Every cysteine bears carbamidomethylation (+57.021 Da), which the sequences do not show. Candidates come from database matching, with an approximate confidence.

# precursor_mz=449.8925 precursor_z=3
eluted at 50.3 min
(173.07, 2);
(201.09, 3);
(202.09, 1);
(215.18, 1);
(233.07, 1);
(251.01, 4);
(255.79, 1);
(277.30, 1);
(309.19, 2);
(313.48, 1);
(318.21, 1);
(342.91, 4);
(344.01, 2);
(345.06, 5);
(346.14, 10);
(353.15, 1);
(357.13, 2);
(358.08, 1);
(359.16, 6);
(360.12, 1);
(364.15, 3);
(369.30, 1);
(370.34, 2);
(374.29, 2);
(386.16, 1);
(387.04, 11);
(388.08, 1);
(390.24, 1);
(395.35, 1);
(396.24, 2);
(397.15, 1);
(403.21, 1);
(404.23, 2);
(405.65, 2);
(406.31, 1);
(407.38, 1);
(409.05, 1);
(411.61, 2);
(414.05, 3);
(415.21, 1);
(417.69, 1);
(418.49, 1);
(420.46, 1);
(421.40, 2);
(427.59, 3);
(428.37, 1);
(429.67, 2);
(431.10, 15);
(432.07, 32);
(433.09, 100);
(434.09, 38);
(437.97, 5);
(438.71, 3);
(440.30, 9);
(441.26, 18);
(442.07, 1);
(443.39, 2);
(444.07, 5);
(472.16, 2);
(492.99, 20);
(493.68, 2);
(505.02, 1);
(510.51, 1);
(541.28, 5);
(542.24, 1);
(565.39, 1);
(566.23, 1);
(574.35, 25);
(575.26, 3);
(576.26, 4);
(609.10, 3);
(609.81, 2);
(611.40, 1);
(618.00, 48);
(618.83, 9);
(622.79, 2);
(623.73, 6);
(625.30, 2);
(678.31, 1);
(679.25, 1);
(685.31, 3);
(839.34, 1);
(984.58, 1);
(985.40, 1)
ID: ISM(diox)PDFDLHLK 0.90
Modifications: dioxidation on M3 | Molecular formula: C60H94N14O19S | Calculated monoisotopic mass: 1346.6540 Da | Precursor error: +1.2 ppm | Species: Homo sapiens
Peak labels:
618.00,y10++
574.35,y9++
492.99,y8++
387.04,y6++
346.14,b3-H2O
576.26,b5
201.09,b2
364.15,b3
625.30,y5

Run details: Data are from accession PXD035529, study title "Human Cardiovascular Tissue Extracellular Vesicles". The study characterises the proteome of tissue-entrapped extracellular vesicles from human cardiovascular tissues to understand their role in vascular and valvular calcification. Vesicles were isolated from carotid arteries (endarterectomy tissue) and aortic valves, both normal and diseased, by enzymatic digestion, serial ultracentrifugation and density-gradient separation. Conditions of this sample: organism: Homo sapiens; material: aortic valve tissue extracellular vesicles. Proteolytic enzyme: trypsin. Mass spectrometer Orbitrap Fusion Lumos, fragmentation CID. Fragment tolerance: 0.5 m/z.